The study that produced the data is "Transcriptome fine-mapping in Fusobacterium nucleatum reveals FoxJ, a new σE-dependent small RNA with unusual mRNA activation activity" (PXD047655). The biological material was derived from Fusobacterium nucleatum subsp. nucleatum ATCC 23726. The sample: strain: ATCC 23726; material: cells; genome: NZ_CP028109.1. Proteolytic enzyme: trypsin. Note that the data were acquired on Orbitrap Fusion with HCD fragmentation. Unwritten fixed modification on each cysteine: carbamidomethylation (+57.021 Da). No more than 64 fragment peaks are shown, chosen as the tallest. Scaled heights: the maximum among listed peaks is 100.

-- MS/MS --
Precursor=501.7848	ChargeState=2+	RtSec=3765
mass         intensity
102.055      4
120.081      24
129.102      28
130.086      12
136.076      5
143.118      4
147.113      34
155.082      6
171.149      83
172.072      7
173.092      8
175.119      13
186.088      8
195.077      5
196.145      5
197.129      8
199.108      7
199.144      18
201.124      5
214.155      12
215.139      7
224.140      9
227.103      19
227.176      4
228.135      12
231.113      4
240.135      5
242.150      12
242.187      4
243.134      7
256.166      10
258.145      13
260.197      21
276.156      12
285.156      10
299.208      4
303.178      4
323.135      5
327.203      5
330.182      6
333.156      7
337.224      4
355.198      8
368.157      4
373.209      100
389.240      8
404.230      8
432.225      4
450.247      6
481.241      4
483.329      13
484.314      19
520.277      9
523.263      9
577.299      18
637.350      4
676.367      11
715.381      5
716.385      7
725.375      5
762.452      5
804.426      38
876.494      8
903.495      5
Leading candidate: VVGAVGFPEK
Estimated probability: 99%
Mods: none
Error: +0.5 ppm
Matched intensity: 62%
Backbone bonds with an ion: 9 of 9
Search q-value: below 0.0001
Species: Fusobacterium nucleatum
Precursor neutral mass: 1001.555 Da
Order taken from the database: none
Assignments: 373.209 -> y3+; 171.149 -> a2+; 804.426 -> y8+; 147.113 -> y1+; 129.102 -> y1-H2O+; 120.081 -> Imm-F; 227.103 -> int(PE); 577.299 -> y5+; 199.144 -> b2+; 258.145 -> y2-H2O+; 228.135 -> int(VGA); 276.156 -> y2+; 130.086 -> y1-NH3+; 676.367 -> y6+; 256.166 -> b3+; 285.156 -> int(GAVG); 520.277 -> y4+; 355.198 -> y3-H2O+; 199.108 -> int(PE-CO); 903.495 -> y9+; 327.203 -> b4+; 299.208 -> a4+; 102.055 -> Imm-E